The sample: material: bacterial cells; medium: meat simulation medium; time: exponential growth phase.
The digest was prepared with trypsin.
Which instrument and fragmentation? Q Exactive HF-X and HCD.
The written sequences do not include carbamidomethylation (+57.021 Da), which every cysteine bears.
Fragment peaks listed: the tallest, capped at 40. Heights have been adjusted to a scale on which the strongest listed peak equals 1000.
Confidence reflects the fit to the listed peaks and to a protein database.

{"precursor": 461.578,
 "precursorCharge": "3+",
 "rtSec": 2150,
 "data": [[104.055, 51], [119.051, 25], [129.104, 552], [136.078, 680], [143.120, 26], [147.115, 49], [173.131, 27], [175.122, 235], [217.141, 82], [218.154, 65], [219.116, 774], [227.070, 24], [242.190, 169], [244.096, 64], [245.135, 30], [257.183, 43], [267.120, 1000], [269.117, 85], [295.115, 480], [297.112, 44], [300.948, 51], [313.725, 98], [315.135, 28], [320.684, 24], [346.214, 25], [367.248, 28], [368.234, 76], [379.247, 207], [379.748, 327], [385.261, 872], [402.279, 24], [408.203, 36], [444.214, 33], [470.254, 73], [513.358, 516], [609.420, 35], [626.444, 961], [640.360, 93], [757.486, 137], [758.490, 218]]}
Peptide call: QDVEASIGIGHTR
Certainty: 90%
Modifications: none; Elemental formula: C57H95N19O21; Monoisotopic mass: 1381.6950 Da; Matched intensity: 6%; Cleavages seen: 4 of 12; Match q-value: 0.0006; Precursor neutral mass: 1381.712 Da; Stretches of unproven order: Q1-D2, V3-I7, G8-I9, G10-T12
Marked peaks:
175.12	y1
470.25	y4
640.36	y6
320.68	y6++
244.10	b2
227.07	b2-NH3
Probable co-eluting peptide: YMLKPLR [z=2] - b2 295.12, y3 385.26, b3 408.20, y4 513.36, y5 626.44, y6 757.49